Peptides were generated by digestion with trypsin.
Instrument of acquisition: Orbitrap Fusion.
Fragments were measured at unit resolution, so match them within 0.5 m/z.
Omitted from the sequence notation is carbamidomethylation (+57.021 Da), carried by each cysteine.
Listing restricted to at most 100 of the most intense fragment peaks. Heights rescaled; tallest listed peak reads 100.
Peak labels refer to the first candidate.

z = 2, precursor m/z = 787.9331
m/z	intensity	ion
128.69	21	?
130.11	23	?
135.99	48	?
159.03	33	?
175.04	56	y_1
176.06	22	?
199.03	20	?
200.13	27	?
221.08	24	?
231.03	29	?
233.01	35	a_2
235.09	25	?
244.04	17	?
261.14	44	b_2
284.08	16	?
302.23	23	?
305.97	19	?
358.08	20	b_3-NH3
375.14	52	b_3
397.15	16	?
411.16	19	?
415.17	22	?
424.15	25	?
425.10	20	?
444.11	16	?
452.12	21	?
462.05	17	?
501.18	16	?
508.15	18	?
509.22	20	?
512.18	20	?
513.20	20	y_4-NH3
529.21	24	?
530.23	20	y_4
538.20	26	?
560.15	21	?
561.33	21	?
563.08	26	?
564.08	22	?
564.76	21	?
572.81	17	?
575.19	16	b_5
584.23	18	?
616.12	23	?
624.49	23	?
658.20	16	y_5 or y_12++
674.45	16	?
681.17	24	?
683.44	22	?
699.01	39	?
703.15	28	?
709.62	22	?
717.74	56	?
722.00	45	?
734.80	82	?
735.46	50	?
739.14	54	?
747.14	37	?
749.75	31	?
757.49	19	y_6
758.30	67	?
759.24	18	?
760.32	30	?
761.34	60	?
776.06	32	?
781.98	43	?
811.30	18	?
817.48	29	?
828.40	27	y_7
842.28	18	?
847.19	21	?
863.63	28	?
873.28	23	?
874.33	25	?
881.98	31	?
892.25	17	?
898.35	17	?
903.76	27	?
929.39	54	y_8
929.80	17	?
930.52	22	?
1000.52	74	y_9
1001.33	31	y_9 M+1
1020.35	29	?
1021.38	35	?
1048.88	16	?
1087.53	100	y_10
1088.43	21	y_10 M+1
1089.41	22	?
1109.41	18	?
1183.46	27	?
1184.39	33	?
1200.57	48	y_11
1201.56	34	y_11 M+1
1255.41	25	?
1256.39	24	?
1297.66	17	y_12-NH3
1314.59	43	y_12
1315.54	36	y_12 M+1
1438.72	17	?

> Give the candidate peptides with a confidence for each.
M[Oxidation]INLSATAVQEIIR
Assignment confidence: high, 99%